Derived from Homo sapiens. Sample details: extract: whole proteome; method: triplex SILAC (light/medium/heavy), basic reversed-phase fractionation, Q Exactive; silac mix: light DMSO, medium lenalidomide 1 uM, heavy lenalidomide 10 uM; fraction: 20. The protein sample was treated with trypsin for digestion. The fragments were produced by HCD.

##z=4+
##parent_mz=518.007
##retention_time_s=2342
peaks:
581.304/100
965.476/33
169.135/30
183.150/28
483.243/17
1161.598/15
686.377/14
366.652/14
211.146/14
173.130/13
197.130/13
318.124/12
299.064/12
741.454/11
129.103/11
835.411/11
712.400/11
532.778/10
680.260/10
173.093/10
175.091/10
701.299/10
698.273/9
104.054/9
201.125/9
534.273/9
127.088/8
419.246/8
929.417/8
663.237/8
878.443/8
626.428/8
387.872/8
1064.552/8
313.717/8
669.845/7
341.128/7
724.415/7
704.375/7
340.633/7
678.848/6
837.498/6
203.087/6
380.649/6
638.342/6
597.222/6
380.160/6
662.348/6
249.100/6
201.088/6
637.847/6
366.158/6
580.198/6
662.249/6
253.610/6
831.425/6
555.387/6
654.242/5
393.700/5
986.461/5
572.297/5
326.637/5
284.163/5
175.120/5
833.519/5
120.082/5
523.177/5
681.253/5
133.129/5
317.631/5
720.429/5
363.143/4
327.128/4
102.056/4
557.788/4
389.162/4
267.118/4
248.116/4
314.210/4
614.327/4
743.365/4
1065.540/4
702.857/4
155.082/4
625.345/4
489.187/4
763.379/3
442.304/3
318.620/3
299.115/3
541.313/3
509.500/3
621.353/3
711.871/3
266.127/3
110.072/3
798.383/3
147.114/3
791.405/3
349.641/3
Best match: QHNC(cam)GTPLPVSSEKDMIR
How sure: confident
Other candidates: -
Mods: carbamidomethylation on C4; Formula: C85H141N27O29S2; Theoretical neutral mass: 2067.9830 Da; Intensity explained: 53%; Protein match: Exocyst complex component 1 (EXOC1, Q9NV70); Position in protein: 563-580; Taxon: Homo sapiens; Order not fixed by the main ion series: Q1-H2, N3-G5, E13-K14, M16-I17
Fragment annotation: 102.056 = imm. E | 104.054 = imm. M | 110.072 = imm. H | 169.135 = PV-CO internal | 175.120 = y1 | 183.150 = PL-CO internal | 197.130 = PV internal | 211.146 = PL internal | 248.116 = b2-H2O | 249.100 = b2-NH3 | 266.127 = b2 | 284.163 = PVS internal | 299.115 = b5^2 | 340.633 = b6-H2O^2 | 341.128 = b6-NH3^2 | 349.641 = b6^2 | 363.143 = b3-NH3 | 387.872 = y10^3 | 389.162 = b7-H2O^2 | 419.246 = y3 | 483.243 = y8^2 | 523.177 = b4-NH3 | 532.778 = y9^2 | 534.273 = y4 | 572.297 = y10-H2O^2 | 580.198 = b5-NH3 | 581.304 = y10^2 | 597.222 = b5 | 637.847 = y11^2 | 680.260 = b6-H2O | 681.253 = b6-NH3 | 686.377 = y12^2 | 698.273 = b6 | 791.405 = y6 | 878.443 = y7 | 965.476 = y8 | 1064.552 = y9 | 1161.598 = y10